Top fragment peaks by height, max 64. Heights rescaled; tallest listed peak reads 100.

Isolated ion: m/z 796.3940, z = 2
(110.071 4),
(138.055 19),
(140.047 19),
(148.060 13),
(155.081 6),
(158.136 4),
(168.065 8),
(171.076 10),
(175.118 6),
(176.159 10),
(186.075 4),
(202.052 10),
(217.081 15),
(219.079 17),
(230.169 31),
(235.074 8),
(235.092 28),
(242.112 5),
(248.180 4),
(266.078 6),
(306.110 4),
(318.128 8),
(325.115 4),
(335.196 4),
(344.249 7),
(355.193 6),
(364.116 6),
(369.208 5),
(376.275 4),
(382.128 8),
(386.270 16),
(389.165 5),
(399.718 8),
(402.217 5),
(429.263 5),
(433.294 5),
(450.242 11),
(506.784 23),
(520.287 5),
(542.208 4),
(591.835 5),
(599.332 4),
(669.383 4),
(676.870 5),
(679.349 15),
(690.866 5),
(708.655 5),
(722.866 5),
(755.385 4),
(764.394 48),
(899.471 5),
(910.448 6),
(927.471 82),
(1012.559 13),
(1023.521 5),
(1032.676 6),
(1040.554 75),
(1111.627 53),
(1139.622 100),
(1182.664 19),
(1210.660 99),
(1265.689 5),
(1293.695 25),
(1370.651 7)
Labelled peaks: 148.06 is y1, 155.08 is int(PG), 217.08 is y2-H2O, 219.08 is int(AM[Oxidation]), 230.17 is cleaved tag, 235.07 is int(M[Oxidation]S), 235.09 is y2, 306.11 is int(AM[Oxidation]S), 318.13 is y3-CH4SO, 364.12 is y3-H2O, 382.13 is y3, 386.27 is b1, 389.17 is y4-CH4SO, 542.21 is int(PGEEE), 669.38 is b4, 679.35 is b10 2+, 722.87 is b11 2+, 764.39 is precursor-CH4SO 2+, 899.47 is a6, 910.45 is b6-NH3, 927.47 is b6, 1012.56 is a7, 1023.52 is b7-NH3, 1040.55 is b7, 1111.63 is a8, 1139.62 is b8, 1182.66 is a9, 1210.66 is b9, 1293.70 is b10-CH4SO
Leading candidate: [TMT6plex]-RPGEEEIVAM[Oxidation]SE [confident]
PTMs: a TMT 6/10/11-plex tag on the N-terminus and oxidation on M10
Error: -1.7 ppm
Matched intensity: 75%
Cleavages seen: 8 of 11
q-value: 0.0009
Protein's organism: Nematostella vectensis
Precursor neutral mass: 1590.773 Da
Order not shown by the fragments: P2-E4

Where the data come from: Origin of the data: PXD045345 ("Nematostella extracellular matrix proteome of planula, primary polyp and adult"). Sample source (organism): Nematostella vectensis. Conditions of this sample: material: decellularized mesoglea (extracellular matrix). The proteins were cleaved with trypsin. MS used: Q Exactive.